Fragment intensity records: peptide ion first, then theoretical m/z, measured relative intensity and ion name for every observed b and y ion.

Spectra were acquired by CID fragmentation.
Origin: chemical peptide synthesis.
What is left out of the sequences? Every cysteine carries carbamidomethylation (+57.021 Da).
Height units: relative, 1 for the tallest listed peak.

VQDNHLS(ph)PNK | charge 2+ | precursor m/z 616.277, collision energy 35
(358.208 1.000) y3
(525.207 0.870) y4
(594.263 0.790) b5
(1004.420 0.790) y8
(707.347 0.670) b6
(543.224 0.440) b9^2+
(228.134 0.410) b2
(889.393 0.270) y7
(1085.441 0.260) b9
(445.200 0.240) y7^2+
(343.161 0.200) b3
(502.714 0.190) y8^2+
(638.291 0.180) y5
(874.345 0.170) b7
(775.350 0.160) y6
(486.203 0.150) b8^2+
(261.156 0.100) y2
(457.204 0.100) b4
(388.179 0.060) y6^2+
(971.398 0.060) b8
(297.635 0.030) b5^2+
(1132.478 0.030) y9
(319.649 0.020) y5^2+
(354.177 0.020) b6^2+
(437.676 0.010) b7^2+

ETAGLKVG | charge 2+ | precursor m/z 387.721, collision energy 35
(303.203 1.000) y3
(544.345 0.100) y6
(473.308 0.090) y5
(175.108 0.050) y2
(272.676 0.050) y6^2+
(416.287 0.040) y4
(231.098 0.030) b2
(350.205 0.030) b7^2+
(472.240 0.010) b5
(600.335 0.010) b6

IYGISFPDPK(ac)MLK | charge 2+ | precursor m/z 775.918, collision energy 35
(870.475 1.000) y7
(1104.576 0.700) y9
(1017.544 0.290) y8
(681.361 0.260) b6
(658.396 0.160) y5
(334.176 0.130) b3
(1274.681 0.130) y11
(447.260 0.080) b4
(277.155 0.060) b2
(893.440 0.050) b8
(719.376 0.040) y12^2+
(534.292 0.030) b5
(637.844 0.030) y11^2+
(1217.660 0.030) y10
(1404.723 0.030) b12
(387.215 0.020) y6^2+
(1291.639 0.020) b11
(260.197 0.010) y2
(391.237 0.010) y3
(435.741 0.010) y7^2+
(1160.599 0.010) b10

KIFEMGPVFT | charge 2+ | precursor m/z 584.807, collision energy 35
(525.278 1.000) b9^2+
(902.480 1.000) b8
(267.134 0.511) y2
(520.277 0.422) y5
(649.338 0.400) b5
(1049.549 0.333) b9
(518.297 0.267) b4
(651.317 0.222) y6
(389.255 0.111) b3
(780.360 0.111) y7
(463.255 0.089) y4
(706.359 0.089) b6
(927.428 0.089) y8
(242.186 0.044) b2
(451.744 0.044) b8^2+

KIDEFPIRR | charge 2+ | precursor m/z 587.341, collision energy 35
(409.238 1.000) y6^2+
(999.562 0.450) b8
(688.425 0.420) y5
(344.716 0.350) y5^2+
(817.468 0.350) y6
(466.751 0.310) y7^2+
(523.293 0.290) y8^2+
(357.213 0.230) b3
(541.357 0.230) y4
(486.256 0.160) b4
(175.119 0.130) y1
(271.182 0.090) y4^2+
(633.324 0.070) b5
(932.495 0.070) y7
(500.285 0.060) b8^2+
(843.461 0.060) b7
(730.377 0.050) b6
(1045.579 0.040) y8
(242.186 0.030) b2
(331.220 0.030) y2
(444.304 0.030) y3
(422.234 0.010) b7^2+

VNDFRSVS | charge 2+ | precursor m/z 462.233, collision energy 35
(409.711 1.000) b7^2+
(710.347 0.867) y6
(214.119 0.307) b2
(595.320 0.293) y5
(818.416 0.280) b7
(824.390 0.200) y7
(329.146 0.187) b3
(448.251 0.147) y4
(719.347 0.147) b6
(360.177 0.120) b6^2+
(412.698 0.093) y7^2+
(632.315 0.080) b5
(292.150 0.013) y3
(476.214 0.013) b4

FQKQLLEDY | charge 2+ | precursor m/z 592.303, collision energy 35
(501.766 1.000) b8^2+
(908.472 0.760) y7
(758.456 0.680) b6
(887.499 0.660) b7
(297.108 0.520) y2
(645.372 0.380) b5
(276.134 0.360) b2
(539.235 0.320) y4
(426.151 0.200) y3
(182.081 0.150) y1
(780.377 0.140) y6
(1002.525 0.140) b8
(532.288 0.110) b4
(652.319 0.090) y5
(404.229 0.050) b3
(444.253 0.050) b7^2+
(518.769 0.050) y8^2+
(379.732 0.030) b6^2+
(1036.531 0.020) y8

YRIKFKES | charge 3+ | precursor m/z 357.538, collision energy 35
(418.761 1.000) b6^2+
(510.256 0.745) y4
(320.172 0.686) b2
(483.282 0.588) b7^2+
(433.256 0.431) b3
(561.351 0.294) b4
(217.132 0.216) b3^2+
(255.632 0.216) y4^2+
(281.179 0.216) b4^2+
(363.187 0.157) y3
(454.272 0.157) y7^2+
(106.050 0.118) y1
(708.419 0.059) b5
(235.092 0.039) y2
(376.221 0.039) y6^2+
(638.351 0.039) y5

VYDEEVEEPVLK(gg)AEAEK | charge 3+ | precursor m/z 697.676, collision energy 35
(914.944 1.000) y15^2+
(857.431 0.120) y14^2+
(549.811 0.100) y9^2+
(996.476 0.080) y16^2+
(678.854 0.070) y11^2+
(728.388 0.060) y12^2+
(792.909 0.050) y13^2+
(263.139 0.040) b2
(1098.615 0.040) y9
(547.272 0.030) y5
(614.333 0.030) y10^2+
(636.251 0.030) b5
(378.166 0.020) b3
(451.751 0.020) y7^2+
(735.320 0.020) b6
(789.410 0.020) y6
(902.494 0.020) y7
(993.405 0.020) b8
(347.193 0.010) y3
(476.235 0.010) y4
(507.209 0.010) b4
(864.362 0.010) b7

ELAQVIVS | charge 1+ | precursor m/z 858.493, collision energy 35
(753.451 1.000) b7
(654.382 0.530) b6
(541.298 0.200) b5
(442.230 0.030) b4
(545.329 0.020) y5
(616.366 0.010) y6

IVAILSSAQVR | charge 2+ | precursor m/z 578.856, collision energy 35
(560.315 1.000) y5
(647.347 0.740) y6
(760.431 0.600) y7
(510.365 0.380) b5
(944.552 0.370) y9
(397.281 0.330) b4
(473.283 0.270) y4
(284.197 0.170) b3
(873.515 0.130) y8
(402.246 0.120) y3
(522.314 0.120) y10^2+
(213.160 0.100) b2
(597.397 0.080) b6
(684.429 0.080) b7
(982.593 0.080) b10
(755.466 0.070) b8
(274.187 0.060) y2
(883.525 0.060) b9
(437.261 0.030) y8^2+
(175.119 0.020) y1
(380.719 0.020) y7^2+

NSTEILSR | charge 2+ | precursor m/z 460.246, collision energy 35
(718.409 1.000) y6
(617.362 0.623) y5
(488.319 0.396) y4
(202.082 0.358) b2
(375.235 0.358) y3
(262.151 0.302) y2
(432.173 0.264) b4
(658.341 0.151) b6
(745.373 0.151) b7
(545.257 0.132) b5
(403.224 0.113) y7^2+
(175.119 0.076) y1
(303.130 0.076) b3
(359.708 0.057) y6^2+
(805.441 0.057) y7

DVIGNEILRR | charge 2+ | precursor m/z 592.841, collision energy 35
(535.327 1.000) y9^2+
(485.793 0.110) y8^2+
(1010.563 0.100) b9
(429.251 0.060) y7^2+
(557.388 0.060) y4
(215.103 0.050) b2
(175.119 0.040) y1
(857.495 0.040) y7
(628.294 0.030) b6
(328.187 0.010) b3
(385.208 0.010) b4
(400.741 0.010) y6^2+
(444.304 0.010) y3